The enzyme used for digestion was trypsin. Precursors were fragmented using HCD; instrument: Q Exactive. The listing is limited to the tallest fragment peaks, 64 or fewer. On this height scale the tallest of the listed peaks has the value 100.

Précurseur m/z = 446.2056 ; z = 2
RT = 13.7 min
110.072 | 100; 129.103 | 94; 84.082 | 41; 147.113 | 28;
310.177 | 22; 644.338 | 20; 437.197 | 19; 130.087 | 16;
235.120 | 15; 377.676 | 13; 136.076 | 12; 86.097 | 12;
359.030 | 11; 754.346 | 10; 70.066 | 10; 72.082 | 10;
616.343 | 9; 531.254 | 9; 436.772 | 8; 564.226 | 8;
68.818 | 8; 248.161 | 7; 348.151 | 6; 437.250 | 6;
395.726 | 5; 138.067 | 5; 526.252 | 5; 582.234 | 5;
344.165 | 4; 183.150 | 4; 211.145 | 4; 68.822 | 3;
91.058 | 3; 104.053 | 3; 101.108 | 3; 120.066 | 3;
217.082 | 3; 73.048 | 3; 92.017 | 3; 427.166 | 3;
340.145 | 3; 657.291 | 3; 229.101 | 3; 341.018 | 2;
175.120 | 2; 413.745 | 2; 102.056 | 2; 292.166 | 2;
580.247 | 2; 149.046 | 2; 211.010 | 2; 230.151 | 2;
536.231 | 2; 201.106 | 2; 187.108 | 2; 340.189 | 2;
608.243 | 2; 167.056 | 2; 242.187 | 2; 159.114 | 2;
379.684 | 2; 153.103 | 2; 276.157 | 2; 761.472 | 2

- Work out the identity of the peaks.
  y1+ +K = 147.11 | y2+ +Y = 310.18 | y4+ +SE = 526.25 | y5+ +M = 657.29 | y6+ +P = 754.35 | y6++ = 377.68 | b2+ +HP = 235.12 | b5+ +MSE = 582.23 | y1-H2O+ = 129.10 | y1-NH3+ = 130.09 | y2-H2O+ = 292.17 | b3-H2O+ = 348.15 | b5-H2O+ = 564.23 | precursor-H2O++ = 437.20 | PM-CO internal = 201.11 | SE internal = 217.08 | PM internal = 229.10 | PMSEY internal = 608.24 | P immonium = 70.07 | K-NH3 immonium = 84.08 | K immonium = 101.11 | E immonium = 102.06 | M immonium = 104.05 | H immonium = 110.07 | Y immonium = 136.08

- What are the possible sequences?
  HPMSEYK - 0.99

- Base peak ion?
  The annotation at m/z 110.072 is H immonium, which stands for the immonium ion of histidine.